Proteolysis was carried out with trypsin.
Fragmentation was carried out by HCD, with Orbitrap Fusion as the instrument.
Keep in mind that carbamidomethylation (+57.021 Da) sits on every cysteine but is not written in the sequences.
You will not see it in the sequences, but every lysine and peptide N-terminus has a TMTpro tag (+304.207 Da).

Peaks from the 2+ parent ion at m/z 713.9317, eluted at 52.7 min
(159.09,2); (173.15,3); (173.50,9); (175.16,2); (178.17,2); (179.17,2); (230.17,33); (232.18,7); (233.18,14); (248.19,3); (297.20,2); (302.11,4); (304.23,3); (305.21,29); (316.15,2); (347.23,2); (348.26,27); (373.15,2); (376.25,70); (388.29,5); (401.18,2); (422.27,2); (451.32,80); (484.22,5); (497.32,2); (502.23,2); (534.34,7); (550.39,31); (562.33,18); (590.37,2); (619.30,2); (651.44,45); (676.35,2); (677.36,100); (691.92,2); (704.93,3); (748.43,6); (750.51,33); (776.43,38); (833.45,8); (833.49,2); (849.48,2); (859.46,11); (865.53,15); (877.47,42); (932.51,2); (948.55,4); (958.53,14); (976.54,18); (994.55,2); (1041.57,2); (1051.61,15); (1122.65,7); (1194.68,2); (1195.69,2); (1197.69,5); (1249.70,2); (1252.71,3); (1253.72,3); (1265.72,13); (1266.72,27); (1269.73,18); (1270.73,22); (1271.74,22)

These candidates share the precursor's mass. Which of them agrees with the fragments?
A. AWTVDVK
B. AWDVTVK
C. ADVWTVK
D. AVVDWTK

Option B, AWDVTVK.

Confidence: near certain, 99%
Annotation:
- 159.09: imm. W
- 302.11: int WD
- 305.21: whole tag
- 316.15: int DVT
- 348.26: a1+
- 376.25: b1+
- 401.18: int WDV
- 451.32: y1+
- 502.23: int WDVT
- 534.34: a2+
- 550.39: y2+
- 562.33: b2+
- 651.44: y3+
- 677.36: b3+
- 704.93: p-H2O++
- 748.43: a4+
- 750.51: y4+
- 776.43: b4+
- 849.48: a5+
- 859.46: b5-H2O+
- 865.53: y5+
- 877.47: b5+
- 948.55: a6+
- 958.53: b6-H2O+
- 976.54: b6+
- 1051.61: y6+